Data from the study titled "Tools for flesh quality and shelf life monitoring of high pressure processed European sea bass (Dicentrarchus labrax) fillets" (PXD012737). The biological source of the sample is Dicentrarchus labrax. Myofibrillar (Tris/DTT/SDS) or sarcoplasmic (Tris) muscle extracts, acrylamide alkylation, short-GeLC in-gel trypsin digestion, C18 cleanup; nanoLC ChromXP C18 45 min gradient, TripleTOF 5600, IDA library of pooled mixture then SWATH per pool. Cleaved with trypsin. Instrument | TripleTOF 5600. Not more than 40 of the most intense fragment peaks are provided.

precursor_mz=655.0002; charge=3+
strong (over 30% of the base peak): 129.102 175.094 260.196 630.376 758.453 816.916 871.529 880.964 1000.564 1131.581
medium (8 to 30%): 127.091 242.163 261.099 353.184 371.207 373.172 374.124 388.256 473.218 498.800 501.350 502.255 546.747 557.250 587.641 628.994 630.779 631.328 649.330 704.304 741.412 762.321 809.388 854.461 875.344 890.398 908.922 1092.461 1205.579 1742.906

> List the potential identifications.
1) AMKDEEKMELQEIQLK (high)

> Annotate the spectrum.
* 129.10 = y1-H2O
* 175.09 = a2
* 260.20 = y2
* 371.21 = y6-NH3^2
* 373.17 = KDE internal
* 374.12 = DEE internal
* 388.26 = y3
* 473.22 = b8-H2O^2
* 501.35 = y4
* 546.75 = b9^2
* 557.25 = b5-H2O
* 587.64 = y14^3
* 630.38 = y5
* 631.33 = y15^3
* 649.33 = precursor-NH3^3
* 704.30 = b6
* 741.41 = y6-NH3
* 758.45 = y6
* 816.92 = y13^2
* 871.53 = y7
* 880.96 = y14^2
* 1000.56 = y8
* 1092.46 = b9
* 1205.58 = b10
* 1742.91 = y14-H2O